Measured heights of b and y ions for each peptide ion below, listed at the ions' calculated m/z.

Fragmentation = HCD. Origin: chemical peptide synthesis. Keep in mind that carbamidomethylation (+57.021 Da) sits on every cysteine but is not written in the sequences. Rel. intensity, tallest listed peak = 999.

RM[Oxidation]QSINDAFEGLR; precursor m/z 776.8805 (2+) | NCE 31
175.12[300] y1, 288.20[20] y2, 345.22[450] y3, 431.20[30] b7(2+), 432.20[20] b3, 466.72[30] b8(2+), 474.27[20] y4, 540.25[20] b9(2+)
621.34[50] y5, 632.32[40] b5, 633.28[20] b11(2+), 692.37[999] y6, 807.40[40] y7, 861.39[310] b7, 921.44[60] y8, 932.43[60] b8
1034.53[90] y9, 1079.49[40] b9, 1121.56[100] y10, 1208.54[140] b10, 1249.62[70] y11, 1265.56[40] b11, 1378.64[50] b12, 1396.65[50] y12

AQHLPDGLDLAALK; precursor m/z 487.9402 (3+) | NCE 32
147.11[200] y1, 200.10[30] b2, 258.18[20] y5(2+), 260.20[260] y2, 331.23[240] y3, 331.67[40] b6(2+), 337.16[460] b3, 360.18[80] b7(2+)
402.27[519] y4, 416.72[20] b8(2+), 450.25[579] b4, 474.23[70] b9(2+), 506.79[30] y10(2+), 515.36[360] y5, 530.77[20] b10(2+), 630.38[999] y6
662.33[40] b6, 719.35[450] b7, 743.47[50] y7, 800.49[90] y8, 832.43[30] b8, 915.51[60] y9, 947.46[100] b9, 1012.57[50] y10

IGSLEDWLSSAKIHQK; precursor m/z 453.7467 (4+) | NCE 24
147.11[50] y1, 171.11[40] b2, 258.14[50] b3, 275.17[20] y2, 300.18[30] y8(3+), 337.87[50] y9(3+), 362.73[30] y6(2+), 371.23[30] b4
399.90[40] y10(3+), 406.24[100] y7(2+), 412.23[20] y3, 449.76[999] y8(2+), 500.27[50] b5, 506.30[490] y9(2+), 518.95[30] y13(3+), 566.97[30] y15(3+)
599.34[130] y10(2+), 615.30[100] b6, 656.85[150] y11(2+), 721.38[130] y12(2+), 777.92[40] y13(2+), 801.38[100] b7, 898.51[20] y8

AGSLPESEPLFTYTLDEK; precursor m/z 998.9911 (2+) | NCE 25
147.11[20] y1, 216.10[180] b3, 276.16[60] y2, 329.18[100] b4, 391.18[50] y3, 426.23[20] b5, 504.27[30] y4, 555.28[30] b6
605.31[60] y5, 642.31[20] b7, 768.38[60] y6, 771.35[90] b8, 834.90[999] y14(2+), 869.43[90] y7, 891.45[70] y15(2+), 981.49[30] b10
1016.49[60] y8, 1128.56[10] b11, 1129.58[20] y9, 1226.63[500] y10, 1229.60[10] b12, 1355.67[70] y11, 1442.70[130] y12, 1571.75[40] y13
1668.80[400] y14

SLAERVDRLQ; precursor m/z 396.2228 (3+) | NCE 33
147.08[70] y1, 201.12[70] b2, 260.16[20] y2, 393.73[70] y6(2+), 416.26[70] y3, 458.25[70] y7(2+), 493.77[999] y8(2+), 531.29[70] y4
550.31[140] y9(2+), 630.36[110] y5

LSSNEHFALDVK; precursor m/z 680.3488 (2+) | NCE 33
147.11[519] y1, 201.12[140] b2, 246.18[999] y2, 361.21[130] y3, 415.23[30] y7(2+), 474.29[80] y4, 479.75[20] y8(2+), 531.24[50] b5
536.77[40] y9(2+), 545.33[170] y5, 557.76[30] b10(2+), 580.29[170] y10(2+), 623.81[200] y11(2+), 668.30[160] b6, 692.40[200] y6, 815.37[160] b7
829.46[180] y7, 886.41[160] b8, 958.50[50] y8, 999.49[90] b9, 1072.54[50] y9, 1114.52[400] b10, 1159.57[90] y10, 1213.58[50] b11
1246.61[50] y11

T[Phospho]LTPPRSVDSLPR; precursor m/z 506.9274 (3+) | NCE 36
175.12[260] y1, 272.17[260] y2, 295.11[30] b2, 385.26[60] y3, 465.26[70] y8(2+), 472.29[679] y4, 513.79[999] y9(2+), 562.31[819] y10(2+)
587.31[330] y5, 612.84[250] y11(2+), 669.38[60] y12(2+), 686.38[40] y6, 773.42[130] y7